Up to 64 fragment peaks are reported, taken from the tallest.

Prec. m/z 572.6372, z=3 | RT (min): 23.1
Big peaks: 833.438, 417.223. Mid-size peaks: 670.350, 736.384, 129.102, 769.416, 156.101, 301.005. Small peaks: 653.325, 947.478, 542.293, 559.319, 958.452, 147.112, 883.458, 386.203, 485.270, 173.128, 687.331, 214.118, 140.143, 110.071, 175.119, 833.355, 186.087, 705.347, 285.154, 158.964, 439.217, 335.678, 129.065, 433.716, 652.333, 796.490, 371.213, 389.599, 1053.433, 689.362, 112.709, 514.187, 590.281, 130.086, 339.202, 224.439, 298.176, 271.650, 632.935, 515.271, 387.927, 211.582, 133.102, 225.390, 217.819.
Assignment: KEQVGQVNPPK[+72.0211]YEK, probability 90%
Modified residues: lactylation on K11
Elemental formula: C76H122N20O25
Bonds covered: 9 of 13
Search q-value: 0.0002
Observed mass: 1714.890 Da
Ions assigned:
m/z 129.10: y1-H2O
m/z 130.09: y1-NH3
m/z 147.11: y1
m/z 186.09: internal GQ
m/z 214.12: internal VN
m/z 271.65: b5++
m/z 285.15: internal QVG
m/z 298.18: internal PK[+72.0211]
m/z 335.68: b6++
m/z 386.20: b3
m/z 417.22: y6++
m/z 433.72: b8-NH3++
m/z 439.22: y3
m/z 485.27: b4
m/z 542.29: b5
m/z 590.28: internal PK[+72.0211]YE
m/z 652.33: b6-H2O
m/z 653.33: b6-NH3
m/z 670.35: b6
m/z 687.33: internal PPK[+72.0211]YE
m/z 736.38: y5
m/z 769.42: b7
m/z 833.44: y6
m/z 883.46: b8
m/z 947.48: y7

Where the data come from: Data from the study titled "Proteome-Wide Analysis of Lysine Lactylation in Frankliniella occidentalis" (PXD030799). Species of origin: Frankliniella sp. BIOUG14947-G11. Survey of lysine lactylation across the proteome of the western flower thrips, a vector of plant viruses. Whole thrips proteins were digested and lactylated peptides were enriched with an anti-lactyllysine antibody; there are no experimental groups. Sample conditions: material: whole insect; extract: anti-lactyllysine immunoaffinity enrichment. Digestion: trypsin. Run on Q Exactive HF, fragmented with HCD.